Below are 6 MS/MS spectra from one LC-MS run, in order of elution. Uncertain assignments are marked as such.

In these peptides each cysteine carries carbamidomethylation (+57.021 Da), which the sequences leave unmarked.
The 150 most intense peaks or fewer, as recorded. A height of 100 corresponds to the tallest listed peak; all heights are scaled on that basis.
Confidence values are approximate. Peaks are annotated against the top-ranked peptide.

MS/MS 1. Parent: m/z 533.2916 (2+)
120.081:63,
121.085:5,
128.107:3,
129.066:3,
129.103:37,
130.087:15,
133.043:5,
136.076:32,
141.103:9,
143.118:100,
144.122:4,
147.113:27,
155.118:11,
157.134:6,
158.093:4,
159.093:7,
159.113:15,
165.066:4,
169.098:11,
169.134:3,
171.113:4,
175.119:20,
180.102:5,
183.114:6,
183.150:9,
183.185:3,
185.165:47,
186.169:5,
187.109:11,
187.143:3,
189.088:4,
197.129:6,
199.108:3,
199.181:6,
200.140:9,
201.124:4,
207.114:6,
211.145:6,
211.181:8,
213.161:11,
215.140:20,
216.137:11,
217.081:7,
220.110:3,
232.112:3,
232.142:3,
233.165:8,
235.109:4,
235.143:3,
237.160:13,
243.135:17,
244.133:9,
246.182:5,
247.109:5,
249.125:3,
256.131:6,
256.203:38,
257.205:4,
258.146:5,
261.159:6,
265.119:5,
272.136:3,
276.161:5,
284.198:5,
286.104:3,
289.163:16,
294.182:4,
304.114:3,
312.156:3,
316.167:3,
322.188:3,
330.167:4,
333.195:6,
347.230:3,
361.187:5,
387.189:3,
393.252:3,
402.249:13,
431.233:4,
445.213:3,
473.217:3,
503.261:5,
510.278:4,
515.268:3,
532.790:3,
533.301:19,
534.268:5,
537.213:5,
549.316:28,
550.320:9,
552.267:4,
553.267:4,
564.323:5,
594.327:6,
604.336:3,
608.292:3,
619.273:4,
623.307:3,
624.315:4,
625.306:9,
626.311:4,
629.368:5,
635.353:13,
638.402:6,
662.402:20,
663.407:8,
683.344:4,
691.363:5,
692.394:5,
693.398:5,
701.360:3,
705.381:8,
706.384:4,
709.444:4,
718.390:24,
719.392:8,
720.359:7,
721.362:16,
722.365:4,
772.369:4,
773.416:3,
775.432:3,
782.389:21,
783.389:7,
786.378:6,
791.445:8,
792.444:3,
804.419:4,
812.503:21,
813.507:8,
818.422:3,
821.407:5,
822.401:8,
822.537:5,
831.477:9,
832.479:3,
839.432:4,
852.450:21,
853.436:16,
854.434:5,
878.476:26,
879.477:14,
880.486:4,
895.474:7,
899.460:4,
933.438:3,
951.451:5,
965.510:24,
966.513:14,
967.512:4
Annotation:
175.12	y1
232.14	y2
289.16	y3
402.25	y4
549.32	y5
662.40	y6
791.45	y7
878.48	y8
965.51	y9
187.11	b2
158.09	y1-17
272.14	y3-17
431.23	y8-17^2
169.10	b2-18
256.13	b3-18
159.11	a2
532.79	p^2
286.10	int. SSE-18
304.11	int. SSE
312.16	int. SEL-18
330.17	int. SEL
120.08	immonium F
121.09	immonium F 13C
550.32	y5 13C
663.41	y6 13C
792.44	y7 13C
879.48	y8 13C
880.49	y8 13C2
966.51	y9 13C
967.51	y9 13C2
Best match: VSSELFIGGR selected as M+1 (prob. 99%)
Monoisotopic mass: 1063.5662 Da
Intensity explained: 26%
Bond coverage: 9 of 9

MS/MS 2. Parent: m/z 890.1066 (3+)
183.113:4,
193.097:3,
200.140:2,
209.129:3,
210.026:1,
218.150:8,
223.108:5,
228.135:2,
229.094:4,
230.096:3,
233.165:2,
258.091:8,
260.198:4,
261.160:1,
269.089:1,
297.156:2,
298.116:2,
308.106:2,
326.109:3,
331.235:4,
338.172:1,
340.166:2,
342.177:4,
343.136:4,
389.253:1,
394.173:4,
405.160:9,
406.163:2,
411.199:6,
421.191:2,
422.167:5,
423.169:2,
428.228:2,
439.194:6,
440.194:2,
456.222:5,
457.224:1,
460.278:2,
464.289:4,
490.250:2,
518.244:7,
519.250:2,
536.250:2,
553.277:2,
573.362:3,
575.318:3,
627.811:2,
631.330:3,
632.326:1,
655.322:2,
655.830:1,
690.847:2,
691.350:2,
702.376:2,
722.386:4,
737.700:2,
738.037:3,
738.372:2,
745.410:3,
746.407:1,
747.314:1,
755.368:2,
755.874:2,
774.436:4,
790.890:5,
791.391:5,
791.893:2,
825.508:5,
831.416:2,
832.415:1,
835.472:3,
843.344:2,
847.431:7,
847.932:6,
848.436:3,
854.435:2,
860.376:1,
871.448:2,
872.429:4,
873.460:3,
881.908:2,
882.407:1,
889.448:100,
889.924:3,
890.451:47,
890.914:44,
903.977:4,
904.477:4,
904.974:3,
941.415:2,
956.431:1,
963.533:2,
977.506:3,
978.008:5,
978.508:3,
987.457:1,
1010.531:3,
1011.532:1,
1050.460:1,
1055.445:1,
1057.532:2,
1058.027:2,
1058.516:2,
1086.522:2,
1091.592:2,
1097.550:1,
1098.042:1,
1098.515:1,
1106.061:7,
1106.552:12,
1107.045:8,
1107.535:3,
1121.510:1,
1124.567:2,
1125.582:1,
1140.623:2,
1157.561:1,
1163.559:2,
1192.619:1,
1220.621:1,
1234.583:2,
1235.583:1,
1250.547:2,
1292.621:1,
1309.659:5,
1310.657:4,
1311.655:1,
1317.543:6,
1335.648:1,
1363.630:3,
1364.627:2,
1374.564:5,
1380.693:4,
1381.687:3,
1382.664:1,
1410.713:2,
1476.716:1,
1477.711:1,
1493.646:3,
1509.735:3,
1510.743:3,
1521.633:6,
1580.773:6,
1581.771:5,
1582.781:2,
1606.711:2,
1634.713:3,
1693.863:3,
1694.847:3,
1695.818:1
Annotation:
218.15	y2
331.24	y3
460.28	y4
573.36	y5
745.41	y7
873.46	y8
1010.53	y9
1124.57	y10
1309.66	y12
655.32	y12^2
1380.69	y13
690.85	y13^2
1509.74	y14
755.37	y14^2
1580.77	y15
790.89	y15^2
1693.86	y16
847.43	y16^2
903.98	y17^2
977.51	y18^2
1057.53	y19^2
1106.06	y20^2
228.14	b3
342.18	b4
456.22	b5
553.28	b6
860.38	b8
428.23	y8-18^2
1106.55	y10-18
1292.62	y12-17
1097.55	y20-17^2
439.19	b5-17
536.25	b6-17
843.34	b8-17
956.43	b9-17
200.14	a3
229.09	int. GGN
343.14	int. GGNN
405.16	int. PCF
421.19	int. CFI
518.24	int. PCFI
631.33	int. PCFII
406.16	int. PCF 13C
440.19	b5-17 13C
457.22	b5 13C
519.25	int. PCFI 13C
655.83	y12^2 13C
691.35	y13^2 13C
755.87	y14^2 13C
791.39	y15^2 13C
791.89	y15^2 13C2
847.93	y16^2 13C
848.44	y16^2 13C2
904.48	y17^2 13C
904.97	y17^2 13C2
978.01	y18^2 13C
978.51	y18^2 13C2
1011.53	y9 13C
1058.03	y19^2 13C
1310.66	y12 13C
1311.66	y12 13C2
1381.69	y13 13C
1510.74	y14 13C
1581.77	y15 13C
1582.78	y15 13C2
Best match: IGGNNPCFIIAEAGQNHQGDIEIAK selected as M+2 (prob. 99%)
Monoisotopic mass: 2665.2918 Da
Intensity explained: 36%
Bond coverage: 19 of 24

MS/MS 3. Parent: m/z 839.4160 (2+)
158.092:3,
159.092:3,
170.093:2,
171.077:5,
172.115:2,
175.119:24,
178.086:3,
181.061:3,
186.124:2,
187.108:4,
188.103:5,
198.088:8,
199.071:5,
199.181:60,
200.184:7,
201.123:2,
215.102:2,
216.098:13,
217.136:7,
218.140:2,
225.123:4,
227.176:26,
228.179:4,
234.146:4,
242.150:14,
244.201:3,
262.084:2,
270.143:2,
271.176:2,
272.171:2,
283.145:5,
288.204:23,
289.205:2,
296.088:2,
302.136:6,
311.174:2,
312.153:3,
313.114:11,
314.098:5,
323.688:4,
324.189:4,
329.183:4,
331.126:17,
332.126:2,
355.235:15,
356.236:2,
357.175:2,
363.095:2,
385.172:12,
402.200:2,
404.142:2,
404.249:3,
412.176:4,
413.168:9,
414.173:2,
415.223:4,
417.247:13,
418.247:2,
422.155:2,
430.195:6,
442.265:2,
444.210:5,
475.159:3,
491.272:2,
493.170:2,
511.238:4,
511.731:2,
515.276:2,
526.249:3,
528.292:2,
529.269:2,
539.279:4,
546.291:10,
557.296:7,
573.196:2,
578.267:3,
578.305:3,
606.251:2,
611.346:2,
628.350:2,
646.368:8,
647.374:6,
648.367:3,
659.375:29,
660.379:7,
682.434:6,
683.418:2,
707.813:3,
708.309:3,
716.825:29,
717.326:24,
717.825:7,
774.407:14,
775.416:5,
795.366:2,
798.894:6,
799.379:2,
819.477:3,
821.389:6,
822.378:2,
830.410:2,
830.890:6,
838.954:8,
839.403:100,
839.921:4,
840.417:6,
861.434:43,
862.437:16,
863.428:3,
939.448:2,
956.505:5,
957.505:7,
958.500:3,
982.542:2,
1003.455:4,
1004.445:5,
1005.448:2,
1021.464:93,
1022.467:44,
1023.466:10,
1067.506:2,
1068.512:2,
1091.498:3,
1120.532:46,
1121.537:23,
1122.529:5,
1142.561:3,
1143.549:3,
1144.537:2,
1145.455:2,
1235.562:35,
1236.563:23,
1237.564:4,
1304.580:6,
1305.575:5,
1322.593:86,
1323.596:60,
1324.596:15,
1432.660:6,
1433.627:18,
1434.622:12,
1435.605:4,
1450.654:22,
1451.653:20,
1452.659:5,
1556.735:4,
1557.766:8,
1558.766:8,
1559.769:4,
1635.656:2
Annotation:
175.12	y1
288.20	y2
417.25	y3
546.29	y4
659.38	y5
774.41	y6
861.43	y7
1021.46	y8
511.24	y8^2
1120.53	y9
1235.56	y10
1322.59	y11
1450.65	y12
227.18	b2
355.24	b3
442.27	b4
557.30	b5
158.09	y1-17
271.18	y2-17
529.27	y4-17
1003.46	y8-18
1004.45	y8-17
1304.58	y11-18
1433.63	y12-17
716.83	y12-18^2
539.28	b5-18
199.18	a2
187.11	int. DV-28
188.10	int. QS-28
198.09	int. QS-18
215.10	int. DV
216.10	int. QS
242.15	int. LQ
302.14	int. SDV
311.17	int. LQS-18
313.11	int. QSD-18
329.18	int. LQS
331.13	int. QSD
430.20	int. QSDV
444.21	int. LQSD
200.18	a2 13C
228.18	b2 13C
289.21	y2 13C
332.13	int. QSD 13C
356.24	b3 13C
418.25	y3 13C
660.38	y5 13C
717.33	y12-18^2 13C
717.83	y12-18^2 13C2
775.42	y6 13C
862.44	y7 13C
1005.45	y8-17 13C
1022.47	y8 13C
1023.47	y8 13C2
1121.54	y9 13C
1236.56	y10 13C
1237.56	y10 13C2
1305.58	y11-18 13C
1323.60	y11 13C
1324.60	y11 13C2
1434.62	y12-17 13C
1451.65	y12 13C
1452.66	y12 13C2
Best match: LLQSDVCSDLEELR selected as M+1 (prob. 99%)
Monoisotopic mass: 1675.8087 Da
Intensity explained: 71%
Bond coverage: 12 of 13

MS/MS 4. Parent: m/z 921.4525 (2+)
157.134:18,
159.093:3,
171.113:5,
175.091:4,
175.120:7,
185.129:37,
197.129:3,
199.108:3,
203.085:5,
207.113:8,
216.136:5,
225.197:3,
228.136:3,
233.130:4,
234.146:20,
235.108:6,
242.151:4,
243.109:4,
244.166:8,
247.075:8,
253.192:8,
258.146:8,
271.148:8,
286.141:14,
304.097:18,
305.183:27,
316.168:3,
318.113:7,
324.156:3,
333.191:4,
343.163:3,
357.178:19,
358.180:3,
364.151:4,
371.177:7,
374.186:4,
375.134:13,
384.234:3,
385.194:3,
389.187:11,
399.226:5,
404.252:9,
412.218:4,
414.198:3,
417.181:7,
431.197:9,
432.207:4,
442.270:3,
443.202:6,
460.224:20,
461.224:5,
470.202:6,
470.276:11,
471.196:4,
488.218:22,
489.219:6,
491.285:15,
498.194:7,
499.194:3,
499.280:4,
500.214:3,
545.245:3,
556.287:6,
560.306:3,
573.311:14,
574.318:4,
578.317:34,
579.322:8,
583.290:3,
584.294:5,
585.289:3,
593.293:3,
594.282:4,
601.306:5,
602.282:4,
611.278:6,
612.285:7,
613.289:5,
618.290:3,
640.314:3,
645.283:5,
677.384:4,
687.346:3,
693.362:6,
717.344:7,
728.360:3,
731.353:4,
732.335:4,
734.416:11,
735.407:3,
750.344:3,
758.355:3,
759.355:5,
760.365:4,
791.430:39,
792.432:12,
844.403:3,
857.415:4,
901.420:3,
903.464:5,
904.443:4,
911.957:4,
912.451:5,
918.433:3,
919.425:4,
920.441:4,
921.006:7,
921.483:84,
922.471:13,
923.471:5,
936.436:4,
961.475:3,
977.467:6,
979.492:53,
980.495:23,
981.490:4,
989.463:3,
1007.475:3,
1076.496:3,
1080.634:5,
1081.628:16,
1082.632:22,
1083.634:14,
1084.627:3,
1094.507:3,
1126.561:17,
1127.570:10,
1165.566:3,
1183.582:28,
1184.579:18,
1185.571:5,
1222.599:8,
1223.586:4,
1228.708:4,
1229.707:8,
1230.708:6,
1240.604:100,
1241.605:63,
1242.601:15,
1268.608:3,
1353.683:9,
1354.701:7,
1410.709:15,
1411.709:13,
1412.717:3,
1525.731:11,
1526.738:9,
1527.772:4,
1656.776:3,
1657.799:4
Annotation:
234.15	y2
305.18	y3
404.25	y4
491.29	y5
578.32	y6
677.38	y7
791.43	y9
979.49	y11
1126.56	y12
1183.58	y13
1240.60	y14
1353.68	y15
1410.71	y16
1525.73	y17
1656.78	y18
185.13	b2
316.17	b3
431.20	b4
488.22	b5
601.31	b6
216.14	y2-18
560.31	y6-18
961.48	y11-18
1165.57	y13-18
1222.60	y14-18
1223.59	y14-17
583.29	b6-18
640.31	b7-18
844.40	b9-18
901.42	b10-18
157.13	a2
460.22	a5
573.31	a6
171.11	int. GI
175.09	int. AM-28
203.09	int. AM
228.14	int. GIG
247.08	int. MD
258.15	int. SVA
286.14	int. DGI
304.10	int. MDG
318.11	int. AMD
343.16	int. DGIG
375.13	int. AMDG
417.18	int. MDGI
461.22	a5 13C
489.22	b5 13C
574.32	a6 13C
579.32	y6 13C
584.29	b6-18 13C
792.43	y9 13C
980.50	y11 13C
1127.57	y12 13C
1184.58	y13 13C
1241.61	y14 13C
1242.60	y14 13C2
1411.71	y16 13C
1412.72	y16 13C2
1526.74	y17 13C
Best match: IAMDGIGGFGMGGVSSVASK selected as M+1 (prob. 99%)
Monoisotopic mass: 1839.8859 Da
Intensity explained: 60%
Bond coverage: 15 of 19

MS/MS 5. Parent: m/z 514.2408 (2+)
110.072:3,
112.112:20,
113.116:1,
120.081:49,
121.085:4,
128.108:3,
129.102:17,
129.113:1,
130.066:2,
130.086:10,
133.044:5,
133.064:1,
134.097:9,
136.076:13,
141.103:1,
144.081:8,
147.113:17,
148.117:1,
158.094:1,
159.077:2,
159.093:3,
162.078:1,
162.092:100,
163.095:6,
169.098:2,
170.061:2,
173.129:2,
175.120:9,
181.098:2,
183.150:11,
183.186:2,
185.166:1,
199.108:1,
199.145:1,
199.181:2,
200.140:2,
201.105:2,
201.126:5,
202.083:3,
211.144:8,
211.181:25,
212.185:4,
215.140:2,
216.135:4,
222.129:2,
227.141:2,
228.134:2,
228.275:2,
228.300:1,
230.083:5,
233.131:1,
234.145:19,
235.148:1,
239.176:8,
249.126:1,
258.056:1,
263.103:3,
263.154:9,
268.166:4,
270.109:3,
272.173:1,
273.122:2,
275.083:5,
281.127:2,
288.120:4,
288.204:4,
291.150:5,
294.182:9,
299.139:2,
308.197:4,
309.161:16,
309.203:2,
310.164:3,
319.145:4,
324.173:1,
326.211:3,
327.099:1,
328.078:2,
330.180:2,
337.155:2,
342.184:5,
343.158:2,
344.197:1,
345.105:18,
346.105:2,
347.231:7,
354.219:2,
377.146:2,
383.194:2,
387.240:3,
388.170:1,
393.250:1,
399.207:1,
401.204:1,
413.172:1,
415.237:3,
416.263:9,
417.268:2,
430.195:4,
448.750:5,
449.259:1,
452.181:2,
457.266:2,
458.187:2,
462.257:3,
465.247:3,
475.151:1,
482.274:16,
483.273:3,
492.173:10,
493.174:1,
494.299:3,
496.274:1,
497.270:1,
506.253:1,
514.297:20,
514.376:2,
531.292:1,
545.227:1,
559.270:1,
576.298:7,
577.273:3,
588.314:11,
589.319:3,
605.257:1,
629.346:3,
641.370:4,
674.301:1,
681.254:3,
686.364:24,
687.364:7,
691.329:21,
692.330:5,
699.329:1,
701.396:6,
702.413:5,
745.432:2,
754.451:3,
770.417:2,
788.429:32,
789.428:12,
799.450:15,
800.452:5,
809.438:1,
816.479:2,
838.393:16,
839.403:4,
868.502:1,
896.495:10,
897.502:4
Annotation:
147.11	y1
234.15	y2
347.23	y3
462.26	y4
576.30	y5
691.33	y6
838.39	y7
337.16	b2
452.18	b3
681.25	b5
129.10	y1-18
130.09	y1-17
216.14	y2-18
559.27	y5-17
674.30	y6-17
319.15	b2-18
162.09	a1
309.16	a2
345.11	int. DND
377.15	int. FDN
430.20	int. NDIS
458.19	int. DNDI
492.17	int. FDND
120.08	immonium F
121.09	immonium F 13C
148.12	y1 13C
163.10	a1 13C
235.15	y2 13C
310.16	a2 13C
346.11	int. DND 13C
493.17	int. FDND 13C
692.33	y6 13C
839.40	y7 13C
Best match: [Acetyl]-FFDNDISK (prob. 90%)
Monoisotopic mass: 1026.4658 Da
Intensity explained: 41%
Bond coverage: 7 of 7

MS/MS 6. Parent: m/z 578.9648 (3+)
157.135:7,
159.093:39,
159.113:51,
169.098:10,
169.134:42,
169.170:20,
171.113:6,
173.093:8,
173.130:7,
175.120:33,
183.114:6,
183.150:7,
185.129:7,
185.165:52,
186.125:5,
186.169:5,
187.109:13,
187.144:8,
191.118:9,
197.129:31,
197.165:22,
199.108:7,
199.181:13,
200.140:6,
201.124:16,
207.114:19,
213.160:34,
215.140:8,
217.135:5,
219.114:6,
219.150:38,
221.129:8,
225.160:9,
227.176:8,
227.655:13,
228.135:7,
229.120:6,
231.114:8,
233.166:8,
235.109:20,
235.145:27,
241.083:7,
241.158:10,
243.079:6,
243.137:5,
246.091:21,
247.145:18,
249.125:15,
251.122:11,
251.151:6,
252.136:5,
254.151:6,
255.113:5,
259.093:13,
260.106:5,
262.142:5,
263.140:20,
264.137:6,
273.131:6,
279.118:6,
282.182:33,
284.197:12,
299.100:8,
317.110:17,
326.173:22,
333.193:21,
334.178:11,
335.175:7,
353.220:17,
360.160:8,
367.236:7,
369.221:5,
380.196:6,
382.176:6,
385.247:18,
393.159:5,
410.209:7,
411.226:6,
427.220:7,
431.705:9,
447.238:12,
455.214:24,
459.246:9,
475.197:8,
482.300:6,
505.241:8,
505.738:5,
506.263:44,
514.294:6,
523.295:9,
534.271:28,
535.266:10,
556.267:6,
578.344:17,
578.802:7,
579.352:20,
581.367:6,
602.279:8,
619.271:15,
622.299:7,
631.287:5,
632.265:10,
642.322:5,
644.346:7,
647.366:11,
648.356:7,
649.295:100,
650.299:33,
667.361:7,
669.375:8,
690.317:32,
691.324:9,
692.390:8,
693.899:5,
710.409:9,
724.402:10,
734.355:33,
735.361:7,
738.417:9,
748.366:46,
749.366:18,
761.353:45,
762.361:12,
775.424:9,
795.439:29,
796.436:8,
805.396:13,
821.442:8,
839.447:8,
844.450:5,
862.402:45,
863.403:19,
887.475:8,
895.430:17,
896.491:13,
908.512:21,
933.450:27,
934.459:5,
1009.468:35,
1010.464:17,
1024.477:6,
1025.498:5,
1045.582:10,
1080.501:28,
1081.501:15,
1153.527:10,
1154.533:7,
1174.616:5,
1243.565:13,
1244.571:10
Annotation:
333.19	y2
447.24	y3
534.27	y4
649.30	y5
748.37	y6
895.43	y7
1024.48	y8
1153.53	y9
761.35	y13^2
213.16	b2
284.20	b3
385.25	b4
482.30	b5
581.37	b6
710.41	b7
839.45	b8
631.29	y5-18
632.27	y5-17
367.24	b4-18
692.39	b7-18
821.44	b8-18
185.17	a2
299.10	int. N[Deamidated]SN-18
317.11	int. N[Deamidated]SN
326.17	int. PVE
427.22	int. TPVE
455.21	int. PVEE
602.28	int. PVEEF
159.09	immonium W
186.17	a2 13C
650.30	y5 13C
749.37	y6 13C
1154.53	y9 13C
Best match: VLATPVEEFVN[Deamidated]SNWK selected as M+1 (prob. 75%)

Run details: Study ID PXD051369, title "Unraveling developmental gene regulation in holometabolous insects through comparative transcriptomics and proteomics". Organism(s): Bombyx mori. Developmental time course of the silkworm Bombyx mori covering egg, larval, pupal and adult stages, profiled by paired proteomics and 3' RNA-seq from the same whole-animal samples. Five pooled replicates per timepoint were measured by label-free single-shot proteomics to characterise stage-specific protein dynamics and compare them with transcripts and with Drosophila melanogaster. Sample details: material: whole animal; time: pupa, day 3 post-pupation; stage: pupa. Proteins were proteolysed with trypsin. The fragmentation method was HCD, and the measurements were made on Orbitrap Exploris 480.